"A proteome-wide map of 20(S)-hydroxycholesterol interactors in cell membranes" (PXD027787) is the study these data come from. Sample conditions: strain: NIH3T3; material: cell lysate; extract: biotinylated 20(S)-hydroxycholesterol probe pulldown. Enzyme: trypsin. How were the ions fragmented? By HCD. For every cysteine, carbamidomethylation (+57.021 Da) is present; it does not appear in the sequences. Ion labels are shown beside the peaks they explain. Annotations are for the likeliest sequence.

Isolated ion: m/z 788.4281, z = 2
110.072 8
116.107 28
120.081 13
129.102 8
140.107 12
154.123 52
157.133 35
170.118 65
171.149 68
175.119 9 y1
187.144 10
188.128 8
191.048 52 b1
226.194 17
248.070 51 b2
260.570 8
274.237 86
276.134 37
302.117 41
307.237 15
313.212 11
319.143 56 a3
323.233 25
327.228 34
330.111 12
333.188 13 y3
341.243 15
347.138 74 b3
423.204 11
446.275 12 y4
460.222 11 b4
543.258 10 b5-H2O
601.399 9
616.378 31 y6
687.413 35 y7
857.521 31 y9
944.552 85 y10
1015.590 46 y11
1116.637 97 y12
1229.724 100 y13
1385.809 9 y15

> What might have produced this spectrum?
(carb)-M(ox)GVITASGLAGLLSAR
Confidence: good

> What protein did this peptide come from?
MICOS complex subunit Mic27 (Apool, Q78IK4), residues 115 to 130.

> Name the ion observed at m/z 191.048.
The peak at m/z 191.048 is assigned to b1, which represents the first residue (M), charge 1+.

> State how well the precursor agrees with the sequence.
The deviation from the calculated m/z of 788.4298 is -2.1 ppm.

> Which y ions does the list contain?
y1, y3, y4, y6, y7, y9, y10, y11, y12, y13 and y15.